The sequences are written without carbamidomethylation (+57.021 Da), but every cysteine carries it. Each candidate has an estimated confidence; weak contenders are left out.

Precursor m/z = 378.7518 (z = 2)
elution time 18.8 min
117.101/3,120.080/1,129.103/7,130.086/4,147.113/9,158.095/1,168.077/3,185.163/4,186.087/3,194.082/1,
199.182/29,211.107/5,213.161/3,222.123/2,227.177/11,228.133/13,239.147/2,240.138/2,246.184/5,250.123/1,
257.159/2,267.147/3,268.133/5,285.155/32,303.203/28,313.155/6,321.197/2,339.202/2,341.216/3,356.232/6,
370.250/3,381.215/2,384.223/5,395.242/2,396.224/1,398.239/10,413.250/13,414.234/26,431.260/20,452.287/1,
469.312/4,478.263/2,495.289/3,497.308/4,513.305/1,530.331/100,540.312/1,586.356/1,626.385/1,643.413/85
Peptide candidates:
- ILVQGVK (confidence 0.99)
PTMs: none
Elemental formula: C35H65N9O9
Mass error: -2.0 ppm
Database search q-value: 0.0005
Order not fixed by the main ion series: none
Ion assignments: y_1+ (147.113) | y_2+ (246.184) | y_3+ (303.203) | y_4+ (431.260) | y_5+ (530.331) | y_6+ (643.413) | b_2+ (227.177) | y_1-H2O+ (129.103) | y_1-NH3+ (130.086) | y_4-H2O+ (413.250) | y_4-NH3+ (414.234) | y_5-NH3+ (513.305) | y_5-NH3++ (257.159) | y_6-NH3+ (626.385) | a_2+ (199.182) | internal LV-CO (185.163) | internal QG (186.087) | internal LV (213.161) | internal VQ (228.133) | internal VQG (285.155) | internal LVQ (341.216) | internal VQGV (384.223) | internal LVQG (398.239)

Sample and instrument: This sample is of Oryctolagus cuniculus cuniculus origin. The sample: strain: paternal line R; material: spermatozoa. Protease: trypsin. Tandem mass spectra were obtained on TripleTOF 5600.